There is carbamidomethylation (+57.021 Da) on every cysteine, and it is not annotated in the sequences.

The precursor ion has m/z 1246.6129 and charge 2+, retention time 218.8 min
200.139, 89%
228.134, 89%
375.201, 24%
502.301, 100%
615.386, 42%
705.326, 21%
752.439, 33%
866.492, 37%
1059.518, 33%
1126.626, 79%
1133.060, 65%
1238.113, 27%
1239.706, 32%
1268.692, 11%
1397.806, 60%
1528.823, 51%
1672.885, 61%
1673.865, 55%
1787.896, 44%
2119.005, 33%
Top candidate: NIFSNEDGSMSALFLNHIGGLQK, probability 99%
Modifications: none | Intensity explained: 90% | Backbone bonds with an ion: 12 of 22 | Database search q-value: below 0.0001 | Protein's organism: Pseudomonas putida | Observed mass: 2491.211 Da | Stretches of unproven order: N1-I2, S4-E6, G8-S9, S11-A12, F14-L15, G19-K23
Annotated peaks:
* 502.30 = y5+
* 200.14 = a2+
* 228.13 = b2+
* 1126.63 = y10+
* 1133.06 = y21++
* 1672.89 = y16+
* 1397.81 = y13+
* 1528.82 = y14+
* 1787.90 = y17+
* 615.39 = y6+
* 866.49 = y8+
* 752.44 = y7+
* 1059.52 = y20++
* 1239.71 = y11+
* 1238.11 = p-NH3++
* 375.20 = b3+
* 705.33 = b6+

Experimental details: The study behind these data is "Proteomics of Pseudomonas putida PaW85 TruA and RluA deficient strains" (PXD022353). Sample species: Pseudomonas putida KT2440. Sample details: strain: PaW85 (KT2440 isogenic); material: whole cells; genotype: wild type; medium: M9 glucose + casamino acids; time: mid-log phase. Proteolysis: trypsin. Acquisition instrument: LTQ Orbitrap XL.